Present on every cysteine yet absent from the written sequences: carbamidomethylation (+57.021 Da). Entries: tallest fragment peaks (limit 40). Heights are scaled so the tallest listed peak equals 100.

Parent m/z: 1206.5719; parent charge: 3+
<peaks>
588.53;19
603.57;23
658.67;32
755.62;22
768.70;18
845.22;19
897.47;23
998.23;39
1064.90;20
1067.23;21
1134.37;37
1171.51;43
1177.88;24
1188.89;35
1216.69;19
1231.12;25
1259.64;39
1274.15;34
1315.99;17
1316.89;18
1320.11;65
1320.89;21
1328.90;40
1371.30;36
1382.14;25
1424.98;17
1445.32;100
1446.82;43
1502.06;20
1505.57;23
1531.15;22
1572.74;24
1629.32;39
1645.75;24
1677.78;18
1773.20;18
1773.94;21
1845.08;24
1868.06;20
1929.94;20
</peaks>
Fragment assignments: b5 = 603.57, y6 = 658.67, b11 = 1315.99, y13 = 1446.82, b15 = 1773.20
Proposed peptide: [Carbamyl]-MSDLLQDVNQQLDQTANTLESTDQDIANQIRG (35%)

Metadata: Taxonomy: Bacillus subtilis subsp. subtilis str. 168. The digestion used trypsin. Fragmentation = CID. MS2 resolution: low (0.5 m/z tolerance).